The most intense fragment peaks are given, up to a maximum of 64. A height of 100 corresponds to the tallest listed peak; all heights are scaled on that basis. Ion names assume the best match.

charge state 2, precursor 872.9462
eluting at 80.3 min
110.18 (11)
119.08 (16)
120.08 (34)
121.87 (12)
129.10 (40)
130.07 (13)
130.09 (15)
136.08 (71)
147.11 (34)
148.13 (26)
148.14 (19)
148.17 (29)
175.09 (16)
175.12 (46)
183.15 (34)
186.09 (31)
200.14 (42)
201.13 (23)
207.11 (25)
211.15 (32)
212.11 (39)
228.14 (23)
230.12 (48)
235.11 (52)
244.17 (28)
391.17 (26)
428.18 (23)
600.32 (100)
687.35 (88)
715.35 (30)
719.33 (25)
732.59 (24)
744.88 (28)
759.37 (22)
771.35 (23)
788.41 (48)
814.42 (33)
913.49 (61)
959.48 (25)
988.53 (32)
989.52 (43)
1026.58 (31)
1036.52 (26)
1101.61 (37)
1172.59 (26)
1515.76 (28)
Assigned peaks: 175.12 y1 +R, 600.32 y5, 715.35 y6 +D, 814.42 y7 +V, 913.49 y8 +V, 1026.58 y9 +I, 1515.76 y13, 230.12 b2 +TQ, 719.33 b6, 212.11 b2-H2O, 120.08 F immonium
Match: TQPNFMIVVDPNVDR
Probability correct: 99%
Other possibilities: nothing close
Mods: none
Formula: C76H121N21O24S
Error: +9.4 ppm
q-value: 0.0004
Residues the ladder does not order: T1-Q2, P3-M6, P11-D14

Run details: Digestion was done with trypsin. Spectra from Orbitrap Fusion, fragmentation method HCD.